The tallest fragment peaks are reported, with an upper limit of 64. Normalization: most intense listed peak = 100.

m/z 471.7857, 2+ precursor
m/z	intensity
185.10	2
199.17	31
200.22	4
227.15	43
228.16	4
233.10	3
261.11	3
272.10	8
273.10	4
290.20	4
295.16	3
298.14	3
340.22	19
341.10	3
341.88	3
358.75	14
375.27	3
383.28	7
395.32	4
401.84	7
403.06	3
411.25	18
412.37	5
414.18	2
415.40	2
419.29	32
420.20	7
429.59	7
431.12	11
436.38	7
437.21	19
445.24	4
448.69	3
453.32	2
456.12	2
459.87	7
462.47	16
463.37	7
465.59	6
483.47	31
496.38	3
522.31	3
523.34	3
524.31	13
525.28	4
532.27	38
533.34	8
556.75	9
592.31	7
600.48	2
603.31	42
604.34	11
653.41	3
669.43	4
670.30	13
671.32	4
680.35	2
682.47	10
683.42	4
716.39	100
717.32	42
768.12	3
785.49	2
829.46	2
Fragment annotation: 290.20 -> y2 +DR; 419.29 -> y3 +E; 532.27 -> y4 +L; 603.31 -> y5 +A; 716.39 -> y6 +L; 358.75 -> y6^2; 829.46 -> y7 +L; 227.15 -> b2 +LL; 340.22 -> b3 +L; 411.25 -> b4 +A; 524.31 -> b5 +L; 653.41 -> b6 +E; 272.10 -> y2-18; 199.17 -> a2; 383.28 -> a4; 496.38 -> a5; 412.37 -> b4 13C; 420.20 -> y3 13C; 525.28 -> b5 13C; 533.34 -> y4 13C; 604.34 -> y5 13C; 717.32 -> y6 13C
Best match: LLLALEDR
Match confidence: 0.99
Modifications: none; Chemical formula: C42H75N11O13; Theoretical neutral mass: 941.5546 Da; Mass error: +2.4 ppm; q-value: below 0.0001; Source protein: Nickel import system ATP-binding protein NikD (B2M23_01780, A0AAC9QRR8); Protein positions: 189-196; Taxon: Eubacterium limosum; Precursor neutral mass: 941.557 Da

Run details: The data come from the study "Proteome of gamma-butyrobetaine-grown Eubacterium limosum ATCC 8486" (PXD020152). The sample is from Eubacterium limosum. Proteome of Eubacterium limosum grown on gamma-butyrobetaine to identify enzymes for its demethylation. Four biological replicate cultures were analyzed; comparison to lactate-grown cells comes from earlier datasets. Sample conditions: strain: ATCC 8486; genome: CP019962.1; material: cells; treatment: gamma-butyrobetaine as growth substrate; dose: 50 mM; medium: defined anaerobic low salt medium. The protease used was trypsin. Data acquired on Orbitrap Fusion. MS2 resolution: low (0.5 m/z tolerance).